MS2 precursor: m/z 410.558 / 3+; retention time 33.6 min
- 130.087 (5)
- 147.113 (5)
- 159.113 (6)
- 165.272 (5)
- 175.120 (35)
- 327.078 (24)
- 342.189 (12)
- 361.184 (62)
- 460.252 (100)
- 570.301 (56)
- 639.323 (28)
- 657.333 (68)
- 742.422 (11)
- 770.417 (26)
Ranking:
1. [+57.0215]-RQLDSIVGER (70%)
Annotated peaks: y1 = 175.120, y3 = 361.184, y4 = 460.252, b2 = 342.189, b4 = 570.301, b5 = 657.333, b6 = 770.417, b5-H2O = 639.323, a6 = 742.422

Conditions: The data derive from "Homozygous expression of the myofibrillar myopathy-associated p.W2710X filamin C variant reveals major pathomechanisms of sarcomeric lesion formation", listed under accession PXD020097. Species of origin: Mus musculus. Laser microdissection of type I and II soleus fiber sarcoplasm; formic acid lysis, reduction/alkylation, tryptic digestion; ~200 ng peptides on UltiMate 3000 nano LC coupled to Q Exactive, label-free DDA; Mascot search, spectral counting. The sample: material: soleus muscle fiber sarcoplasm, laser-microdissected; extract: tryptic digest. For digestion, trypsin was used. Instrument = Q Exactive.